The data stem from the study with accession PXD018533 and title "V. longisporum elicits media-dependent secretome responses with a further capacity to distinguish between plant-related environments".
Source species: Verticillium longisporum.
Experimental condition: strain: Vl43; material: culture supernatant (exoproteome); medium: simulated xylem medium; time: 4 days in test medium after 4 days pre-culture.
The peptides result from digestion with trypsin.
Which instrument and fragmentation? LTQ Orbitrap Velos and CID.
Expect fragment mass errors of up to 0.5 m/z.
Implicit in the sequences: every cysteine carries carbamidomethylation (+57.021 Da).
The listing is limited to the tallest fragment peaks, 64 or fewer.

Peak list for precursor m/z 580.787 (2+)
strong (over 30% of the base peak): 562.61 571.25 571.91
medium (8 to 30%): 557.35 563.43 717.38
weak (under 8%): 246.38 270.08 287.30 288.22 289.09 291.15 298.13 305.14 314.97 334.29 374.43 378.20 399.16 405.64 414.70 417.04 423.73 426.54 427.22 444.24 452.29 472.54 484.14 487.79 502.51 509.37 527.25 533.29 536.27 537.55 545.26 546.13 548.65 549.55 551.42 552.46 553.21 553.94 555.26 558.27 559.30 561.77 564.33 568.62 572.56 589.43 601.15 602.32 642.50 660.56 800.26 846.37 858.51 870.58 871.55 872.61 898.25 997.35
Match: QWEGASQGAVK (near certain)
Molecular formula: C50H77N15O17 | Theoretical neutral mass: 1159.5622 Da | Cleavages seen: 4 of 10 | Neutral mass: 1159.559 Da | Order not shown by the fragments: Q1-W2, G4-A5, S6-Q7, G8-K11
Fragment assignments: 571.91 is parent-H2O^2, 717.38 is y8, 555.26 is b5-NH3, 846.37 is y9, 589.43 is y6, 298.13 is b2-NH3, 997.35 is b10-NH3, 898.25 is b9-NH3, 423.73 is y9^2, 484.14 is b4-NH3, 374.43 is y4